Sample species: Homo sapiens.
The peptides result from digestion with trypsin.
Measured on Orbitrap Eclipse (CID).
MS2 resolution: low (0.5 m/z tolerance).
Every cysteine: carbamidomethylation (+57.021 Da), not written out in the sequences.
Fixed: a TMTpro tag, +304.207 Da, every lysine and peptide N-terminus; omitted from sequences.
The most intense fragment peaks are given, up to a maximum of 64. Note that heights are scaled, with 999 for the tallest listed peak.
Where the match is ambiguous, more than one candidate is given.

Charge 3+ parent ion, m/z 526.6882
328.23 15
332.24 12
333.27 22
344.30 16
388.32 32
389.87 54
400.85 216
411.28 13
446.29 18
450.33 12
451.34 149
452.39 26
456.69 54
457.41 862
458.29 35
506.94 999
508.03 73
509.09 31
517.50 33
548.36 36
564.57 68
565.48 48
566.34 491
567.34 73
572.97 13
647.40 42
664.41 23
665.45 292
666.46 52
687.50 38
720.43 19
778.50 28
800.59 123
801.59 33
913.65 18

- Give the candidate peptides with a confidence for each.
  GVILLIVDK
How sure: confident, 99%

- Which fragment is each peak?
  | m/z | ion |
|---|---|
| 333.27 | y3++ |
| 389.87 | y4++ |
| 400.85 | b5++ |
| 451.34 | y1 |
| 452.39 | y1 isotope |
| 457.41 | b6++ |
| 506.94 | b7++ |
| 548.36 | y2-H2O |
| 564.57 | b8++ |
| 566.34 | y2 |
| 567.34 | y2 isotope |
| 647.40 | y3-H2O |
| 665.45 | y3 |
| 666.46 | y3 isotope |
| 687.50 | b4 |
| 778.50 | y4 |
| 800.59 | b5 |
| 801.59 | b5 isotope |
| 913.65 | b6 |

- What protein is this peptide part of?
  Eukaryotic translation initiation factor 4 gamma 2 (EIF4G2, P78344), residues 113 to 121.